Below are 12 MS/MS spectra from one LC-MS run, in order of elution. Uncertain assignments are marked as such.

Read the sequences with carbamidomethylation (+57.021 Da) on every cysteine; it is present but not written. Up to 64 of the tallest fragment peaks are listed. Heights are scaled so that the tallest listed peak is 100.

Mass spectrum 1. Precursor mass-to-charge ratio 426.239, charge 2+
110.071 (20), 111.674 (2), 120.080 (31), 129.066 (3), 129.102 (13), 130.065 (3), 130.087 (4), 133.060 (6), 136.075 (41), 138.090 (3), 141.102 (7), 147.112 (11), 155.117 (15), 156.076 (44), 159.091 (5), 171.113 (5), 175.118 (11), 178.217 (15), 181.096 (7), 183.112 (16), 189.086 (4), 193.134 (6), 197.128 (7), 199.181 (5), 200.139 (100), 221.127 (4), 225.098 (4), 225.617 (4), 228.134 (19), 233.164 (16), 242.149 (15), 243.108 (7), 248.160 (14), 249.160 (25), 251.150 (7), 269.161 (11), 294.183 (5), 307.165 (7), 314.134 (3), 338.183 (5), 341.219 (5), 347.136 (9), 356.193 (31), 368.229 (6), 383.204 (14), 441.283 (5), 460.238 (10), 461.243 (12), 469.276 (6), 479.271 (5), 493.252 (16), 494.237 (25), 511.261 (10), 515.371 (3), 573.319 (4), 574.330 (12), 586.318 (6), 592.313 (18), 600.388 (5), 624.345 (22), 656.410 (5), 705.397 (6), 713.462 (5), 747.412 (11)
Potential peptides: {"NLLQNIH": 0.99}
Peak identities: y_1 = 156.076 | y_2 = 269.161 | y_3 = 383.204 | y_4 = 511.261 | y_5 = 624.345 | b_2 = 228.134 | b_3 = 341.219 | b_4 = 469.276 | y_2-H2O = 251.150 | y_4-H2O = 493.252 | y_4-NH3 = 494.237 | a_2 = 200.139 | a_4 = 441.283 | internal LQN = 356.193 | imm. H = 110.071

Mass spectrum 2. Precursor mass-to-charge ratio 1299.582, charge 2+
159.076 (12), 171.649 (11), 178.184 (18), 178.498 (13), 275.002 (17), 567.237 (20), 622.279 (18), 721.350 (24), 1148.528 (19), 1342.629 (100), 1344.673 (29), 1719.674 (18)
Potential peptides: {"SAASNTGTPDGPEAPPGPDASPDASFGK": 0.60}
Peak identities: y_7 = 721.350 | y_12 = 1148.528 | y_14 = 1342.629 | b_2 = 159.076 | internal PDGPEA = 567.237

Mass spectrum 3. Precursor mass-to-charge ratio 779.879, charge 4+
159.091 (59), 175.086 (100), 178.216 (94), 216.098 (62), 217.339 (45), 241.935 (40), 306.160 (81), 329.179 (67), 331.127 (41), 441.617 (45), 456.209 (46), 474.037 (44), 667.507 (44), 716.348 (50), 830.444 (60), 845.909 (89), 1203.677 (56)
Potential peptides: {"TNTNEFLIDVDKGENYCFSVQAVIPSR": 0.60}
Peak identities: b_2 = 216.098 | b_15++ = 845.909

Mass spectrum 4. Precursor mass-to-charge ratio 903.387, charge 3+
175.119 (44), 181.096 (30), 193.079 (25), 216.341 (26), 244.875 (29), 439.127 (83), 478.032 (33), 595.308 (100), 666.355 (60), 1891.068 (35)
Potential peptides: {"YCDLLNVDISCDGCDEIAPWHR": 0.60}
Peak identities: y_1 = 175.119 | y_4 = 595.308 | y_5 = 666.355 | b_3 = 439.127

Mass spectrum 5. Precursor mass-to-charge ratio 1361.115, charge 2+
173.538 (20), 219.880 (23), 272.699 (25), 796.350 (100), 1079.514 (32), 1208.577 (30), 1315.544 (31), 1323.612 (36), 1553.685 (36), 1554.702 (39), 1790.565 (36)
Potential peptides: {"ALVADEPEDLDTEDEGLISFEEER": 0.60}
Peak identities: y_6 = 796.350 | y_10 = 1208.577 | y_11 = 1323.612 | y_13 = 1553.685

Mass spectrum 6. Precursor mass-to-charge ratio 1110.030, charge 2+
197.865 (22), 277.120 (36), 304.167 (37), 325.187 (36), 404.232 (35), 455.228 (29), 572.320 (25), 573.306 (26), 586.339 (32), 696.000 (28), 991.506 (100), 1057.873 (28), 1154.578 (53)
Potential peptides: {"FESIMTNLEYPSPSEVFTK": 0.60}
Peak identities: y_9 = 991.506 | y_10 = 1154.578 | b_2 = 277.120

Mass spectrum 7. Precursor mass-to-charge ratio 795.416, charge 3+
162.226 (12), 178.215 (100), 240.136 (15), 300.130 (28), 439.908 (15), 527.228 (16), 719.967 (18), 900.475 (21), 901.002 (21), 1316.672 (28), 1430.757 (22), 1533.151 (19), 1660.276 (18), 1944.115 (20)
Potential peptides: {"NGQWVGTVLLNACEIIERPSK": 0.60}
Peak identities: y_11 = 1316.672 | y_16++ = 900.475 | b_3 = 300.130

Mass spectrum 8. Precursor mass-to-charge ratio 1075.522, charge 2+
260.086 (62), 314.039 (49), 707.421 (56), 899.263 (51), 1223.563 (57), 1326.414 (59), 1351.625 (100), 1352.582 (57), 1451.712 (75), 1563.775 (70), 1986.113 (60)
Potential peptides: {"SGDVVELVQEGDEGLWYVR": 0.60}
Peak identities: y_10 = 1223.563 | y_11 = 1351.625 | y_13 = 1563.775 | b_3 = 260.086

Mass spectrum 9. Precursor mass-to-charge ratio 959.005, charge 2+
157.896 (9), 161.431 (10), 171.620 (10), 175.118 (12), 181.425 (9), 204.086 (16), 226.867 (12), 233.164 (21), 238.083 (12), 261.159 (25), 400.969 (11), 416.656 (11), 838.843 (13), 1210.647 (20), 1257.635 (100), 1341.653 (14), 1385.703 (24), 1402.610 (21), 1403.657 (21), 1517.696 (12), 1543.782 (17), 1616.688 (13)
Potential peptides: {"FLLSAQPLQLQAWMDR": 0.90}
Peak identities: y_1 = 175.118 | y_10 = 1257.635 | y_11 = 1385.703 | y_13 = 1543.782 | b_2 = 261.159 | a_2 = 233.164

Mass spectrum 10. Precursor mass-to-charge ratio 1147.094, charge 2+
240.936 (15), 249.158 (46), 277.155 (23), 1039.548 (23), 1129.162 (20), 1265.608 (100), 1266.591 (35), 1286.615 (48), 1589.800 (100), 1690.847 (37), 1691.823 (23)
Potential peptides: {"YILNVTPNLPNLFENAGEFK": 0.60}
Peak identities: y_11 = 1265.608 | y_14 = 1589.800 | y_15 = 1690.847 | b_2 = 277.155 | a_2 = 249.158

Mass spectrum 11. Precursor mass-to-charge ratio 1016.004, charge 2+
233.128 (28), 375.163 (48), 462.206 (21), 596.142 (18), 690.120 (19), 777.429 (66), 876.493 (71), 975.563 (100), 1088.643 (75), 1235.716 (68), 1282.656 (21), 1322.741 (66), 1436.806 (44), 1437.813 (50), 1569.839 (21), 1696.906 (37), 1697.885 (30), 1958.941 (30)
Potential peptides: {"SCSPYNSFIVVSMLSAIR": 0.90}
Peak identities: y_7 = 777.429 | y_8 = 876.493 | y_9 = 975.563 | y_10 = 1088.643 | y_11 = 1235.716 | y_12 = 1322.741 | y_13 = 1436.806 | y_15 = 1696.906 | internal PYN = 375.163 | y_13 M+1 = 1437.813

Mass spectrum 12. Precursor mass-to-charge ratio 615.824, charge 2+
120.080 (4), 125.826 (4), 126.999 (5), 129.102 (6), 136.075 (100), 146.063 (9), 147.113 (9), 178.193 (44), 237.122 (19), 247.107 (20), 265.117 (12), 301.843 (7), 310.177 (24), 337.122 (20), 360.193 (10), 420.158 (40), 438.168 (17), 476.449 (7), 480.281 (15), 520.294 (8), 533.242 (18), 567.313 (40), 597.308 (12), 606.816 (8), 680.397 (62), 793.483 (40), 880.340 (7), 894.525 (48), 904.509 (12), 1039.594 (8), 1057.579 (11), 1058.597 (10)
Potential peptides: {"[Acetyl]-MYTLLSGLYK": 0.99}
Peak identities: y_1 = 147.113 | y_2 = 310.177 | y_4 = 480.281 | y_5 = 567.313 | y_6 = 680.397 | y_7 = 793.483 | y_8 = 894.525 | y_9 = 1057.579 | b_2 = 337.122 | b_3 = 438.168 | y_1-H2O = 129.102 | y_9-H2O = 1039.594 | y_9-H2O++ = 520.294 | b_3-H2O = 420.158 | b_4-H2O = 533.242 | a_1 = 146.063 | prec-H2O++ = 606.816 | internal YT-CO = 237.122 | internal YT-H2O = 247.107 | internal YT = 265.117 | imm. Y = 136.075

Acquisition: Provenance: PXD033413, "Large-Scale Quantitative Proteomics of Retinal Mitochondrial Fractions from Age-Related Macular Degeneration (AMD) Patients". The sample analysed here came from Homo sapiens. Peptides were produced with trypsin as the protease. Tandem mass spectra were obtained on Orbitrap Fusion Lumos.